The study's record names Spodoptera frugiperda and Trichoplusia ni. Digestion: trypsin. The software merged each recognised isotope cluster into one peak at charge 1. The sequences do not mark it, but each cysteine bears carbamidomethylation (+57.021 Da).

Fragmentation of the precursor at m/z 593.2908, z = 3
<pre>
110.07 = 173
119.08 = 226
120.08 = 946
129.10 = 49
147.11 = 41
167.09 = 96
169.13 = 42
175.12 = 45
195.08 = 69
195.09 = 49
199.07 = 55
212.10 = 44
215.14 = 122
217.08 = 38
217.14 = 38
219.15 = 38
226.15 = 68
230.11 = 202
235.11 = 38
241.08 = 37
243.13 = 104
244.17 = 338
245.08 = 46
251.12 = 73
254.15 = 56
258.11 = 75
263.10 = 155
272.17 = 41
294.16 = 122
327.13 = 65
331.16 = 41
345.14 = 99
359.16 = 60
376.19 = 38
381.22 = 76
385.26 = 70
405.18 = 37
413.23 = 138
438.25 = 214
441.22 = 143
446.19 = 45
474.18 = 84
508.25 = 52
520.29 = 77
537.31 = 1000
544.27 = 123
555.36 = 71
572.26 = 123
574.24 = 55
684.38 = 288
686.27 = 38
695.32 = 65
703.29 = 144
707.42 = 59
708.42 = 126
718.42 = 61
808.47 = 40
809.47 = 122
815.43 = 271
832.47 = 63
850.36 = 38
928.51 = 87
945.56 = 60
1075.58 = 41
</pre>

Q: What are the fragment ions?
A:
- 147.11: y1 +K
- 244.17: y2 +P
- 381.22: y3 +H
- 438.25: y4 +G
- 537.31: y5 +V
- 684.38: y6 +F
- 815.43: y7 +M
- 928.51: y8 +L
- 1075.58: y9 +F
- 230.11: b2 +TQ
- 345.14: b3 +D
- 446.19: b4 +T
- 574.24: b5 +Q
- 703.29: b6 +E
- 850.36: b7 +F
- 129.10: y1-H2O
- 226.15: y2-H2O
- 520.29: y5-NH3
- 212.10: b2-H2O
- 327.13: b3-H2O
- 686.27: b6-NH3
- 167.09: internal GH-CO
- 195.09: internal GH
- 199.07: internal DT-H2O
- 217.08: internal DT
- 258.11: internal QE
- 294.16: internal VGH
- 359.16: internal TQE
- 405.18: internal QEF
- 441.22: internal FVGH
- 474.18: internal DTQE
- 110.07: Imm-H
- 120.08: Imm-F

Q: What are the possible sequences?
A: TQDTQEFLMFVGHPK, probability 99%

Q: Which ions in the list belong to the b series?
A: b2, b3, b4, b5, b6 and b7.